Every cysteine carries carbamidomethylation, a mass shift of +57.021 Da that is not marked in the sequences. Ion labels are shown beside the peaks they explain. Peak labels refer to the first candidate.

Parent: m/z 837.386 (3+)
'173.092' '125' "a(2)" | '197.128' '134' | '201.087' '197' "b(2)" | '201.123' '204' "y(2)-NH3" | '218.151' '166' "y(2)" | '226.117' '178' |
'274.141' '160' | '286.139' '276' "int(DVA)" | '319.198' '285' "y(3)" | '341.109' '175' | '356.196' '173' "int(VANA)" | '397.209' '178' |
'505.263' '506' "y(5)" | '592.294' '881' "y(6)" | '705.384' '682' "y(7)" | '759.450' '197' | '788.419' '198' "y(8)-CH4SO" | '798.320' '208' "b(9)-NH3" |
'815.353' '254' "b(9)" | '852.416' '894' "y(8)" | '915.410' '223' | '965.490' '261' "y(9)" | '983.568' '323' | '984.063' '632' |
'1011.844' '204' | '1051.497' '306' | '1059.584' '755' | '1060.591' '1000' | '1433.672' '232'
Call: AEGSDVANAVLDGADCIM(+15.99)LSGETAK (probable)
Molecular formula: C101H168N28O42S2
Calculated monoisotopic mass: 2509.1312 Da
Matched intensity: 53%
Bond coverage: 9 of 24
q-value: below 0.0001
Protein match: Pyruvate kinase PKM (Pkm, P52480)
Measured neutral mass: 2509.136 Da
Order not shown by the fragments: A1-E2, G3-A9, V10-C16, G21-E22, A24-K25

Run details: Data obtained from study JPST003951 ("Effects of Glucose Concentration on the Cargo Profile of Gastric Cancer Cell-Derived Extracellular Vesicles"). Sample species: Mus musculus. The study asks how glucose availability shapes the cargo of extracellular vesicles released by gastric cancer cells. GAN-KP mouse gastric cancer cells were cultured in normal glucose, high glucose or long-term high glucose (a model of chronic diabetes), and EVs from the conditioned media were profiled by proteomics and transcriptomics. Sample conditions: strain: GAN-KP gastric cancer cells; material: extracellular vesicles from conditioned medium. The digest was prepared with trypsin. MS/MS acquired on Q Exactive.